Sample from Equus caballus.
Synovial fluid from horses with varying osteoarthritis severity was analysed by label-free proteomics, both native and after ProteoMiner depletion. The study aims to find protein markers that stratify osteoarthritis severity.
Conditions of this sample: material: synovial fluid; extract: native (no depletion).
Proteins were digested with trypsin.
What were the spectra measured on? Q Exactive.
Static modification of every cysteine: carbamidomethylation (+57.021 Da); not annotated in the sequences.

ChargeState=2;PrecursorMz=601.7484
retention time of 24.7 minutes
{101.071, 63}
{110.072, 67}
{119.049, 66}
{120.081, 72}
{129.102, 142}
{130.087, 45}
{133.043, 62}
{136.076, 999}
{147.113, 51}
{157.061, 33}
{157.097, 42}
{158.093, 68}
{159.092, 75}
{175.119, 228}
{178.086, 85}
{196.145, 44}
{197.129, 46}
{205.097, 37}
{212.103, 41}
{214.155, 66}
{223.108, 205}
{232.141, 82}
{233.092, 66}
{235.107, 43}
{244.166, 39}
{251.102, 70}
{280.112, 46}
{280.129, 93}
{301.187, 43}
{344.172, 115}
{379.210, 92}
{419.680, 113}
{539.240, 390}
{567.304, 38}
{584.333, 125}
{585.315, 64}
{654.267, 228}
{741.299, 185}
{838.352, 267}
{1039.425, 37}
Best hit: YSNPSN(deam)CFGR - 99%
Precursor error: +0.0 ppm; Protein: Alpha-2-macroglobulin (A2M, F6RI47); Observed mass: 1201.482 Da; Order not fixed by the main ion series: none
Marked peaks: imm(F) = 120.081, imm(C(cam)) = 133.043, imm(Y) = 136.076, y1-NH3 = 158.093, y1 = 175.119, internal-FG = 205.097, internal-NP = 212.103, a2 = 223.108, y2 = 232.141, b2-H2O = 233.092, b2 = 251.102, y3 = 379.210, y7 2+ = 419.680, y4 = 539.240, y5 = 654.267, y6 = 741.299, y7 = 838.352, y9 = 1039.425